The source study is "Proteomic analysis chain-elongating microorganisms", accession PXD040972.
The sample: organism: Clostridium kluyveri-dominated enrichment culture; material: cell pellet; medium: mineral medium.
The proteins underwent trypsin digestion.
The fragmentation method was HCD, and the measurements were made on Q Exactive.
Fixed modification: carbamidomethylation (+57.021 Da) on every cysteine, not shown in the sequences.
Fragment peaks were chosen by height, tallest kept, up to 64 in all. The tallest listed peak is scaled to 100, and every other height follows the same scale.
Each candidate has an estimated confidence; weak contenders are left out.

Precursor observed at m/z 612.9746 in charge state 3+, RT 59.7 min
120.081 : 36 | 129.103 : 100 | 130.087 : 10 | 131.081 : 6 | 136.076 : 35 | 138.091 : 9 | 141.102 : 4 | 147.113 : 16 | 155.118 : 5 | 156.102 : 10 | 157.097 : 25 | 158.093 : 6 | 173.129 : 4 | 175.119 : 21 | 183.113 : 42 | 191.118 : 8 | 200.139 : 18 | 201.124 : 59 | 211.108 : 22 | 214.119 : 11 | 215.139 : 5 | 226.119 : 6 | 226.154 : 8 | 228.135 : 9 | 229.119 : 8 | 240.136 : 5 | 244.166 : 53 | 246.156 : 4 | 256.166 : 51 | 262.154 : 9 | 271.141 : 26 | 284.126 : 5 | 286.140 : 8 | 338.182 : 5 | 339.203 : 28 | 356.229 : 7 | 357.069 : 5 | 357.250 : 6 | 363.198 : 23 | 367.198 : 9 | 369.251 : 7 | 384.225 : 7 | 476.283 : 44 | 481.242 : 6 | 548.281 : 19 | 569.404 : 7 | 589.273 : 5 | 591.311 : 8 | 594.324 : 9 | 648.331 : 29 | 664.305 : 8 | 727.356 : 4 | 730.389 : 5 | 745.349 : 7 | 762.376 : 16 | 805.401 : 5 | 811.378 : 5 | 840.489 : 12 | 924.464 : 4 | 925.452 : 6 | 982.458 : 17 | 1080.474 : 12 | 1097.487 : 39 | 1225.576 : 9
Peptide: EVGVNLKN[Deamidated]GYNGDLTSR, 0.98
Elemental formula: C77H125N23O29
Error: +0.3 ppm
Cleavages seen: 12 of 16
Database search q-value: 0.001
Observed mass: 1835.902 Da
Residues the ladder does not order: E1-V2, V4-L6, G9-Y10
Annotation: 136.08 [immonium Y]; 158.09 [y1-NH3]; 175.12 [y1]; 201.12 [a2]; 211.11 [b2-H2O]; 229.12 [b2]; 256.17 [int(VGV)]; 262.15 [y2]; 271.14 [int(GVN)]; 286.14 [b3]; 356.23 [int(NLK)]; 363.20 [y3]; 367.20 [b4-H2O]; 384.23 [int(GVNL)]; 476.28 [y4]; 481.24 [b5-H2O]; 591.31 [y5]; 594.32 [b6-H2O]; 648.33 [y6]; 745.35 [y7-NH3]; 762.38 [y7]; 982.46 [y9]; 1097.49 [y10]; 1225.58 [y11]